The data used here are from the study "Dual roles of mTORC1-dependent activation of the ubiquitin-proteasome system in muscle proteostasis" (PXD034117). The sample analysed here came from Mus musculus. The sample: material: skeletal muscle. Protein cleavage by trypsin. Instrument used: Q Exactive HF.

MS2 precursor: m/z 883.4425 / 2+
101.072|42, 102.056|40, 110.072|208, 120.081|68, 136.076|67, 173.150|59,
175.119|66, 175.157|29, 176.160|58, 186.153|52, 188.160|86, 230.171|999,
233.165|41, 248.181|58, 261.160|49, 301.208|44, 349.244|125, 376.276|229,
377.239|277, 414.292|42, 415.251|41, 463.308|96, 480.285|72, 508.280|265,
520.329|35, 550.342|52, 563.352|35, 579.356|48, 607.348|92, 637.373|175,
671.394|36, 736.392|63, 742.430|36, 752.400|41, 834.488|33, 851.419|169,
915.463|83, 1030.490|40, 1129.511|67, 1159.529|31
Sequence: (+229.16)-FMVEDYDSSSK(+229.16) [confident]
Modifications: a TMT 6/10/11-plex tag on the N-terminus and a TMT 6/10/11-plex tag on K11
Calculated mass: 1764.8646 Da
Mass error: +3.3 ppm
Matched intensity: 75%
Bond coverage: 10 of 10
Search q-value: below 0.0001
Protein: 1-phosphatidylinositol 4,5-bisphosphate phosphodiesterase delta-1 (Plcd1, Q8R3B1)
Neutral mass: 1764.870 Da
Order taken from the database: none
Fragment annotation: 102.06 [imm(E)]; 120.08 [imm(F)]; 136.08 [imm(Y)]; 230.17 [intact tag]; 349.24 [a1]; 376.28 [y1]; 377.24 [b1]; 463.31 [y2]; 480.29 [a2]; 508.28 [b2]; 550.34 [y3]; 579.36 [a3]; 607.35 [b3]; 637.37 [y4]; 736.39 [b4]; 752.40 [y5]; 851.42 [b5]; 915.46 [y6]; 1030.49 [y7]; 1129.51 [b7]; 1159.53 [y8]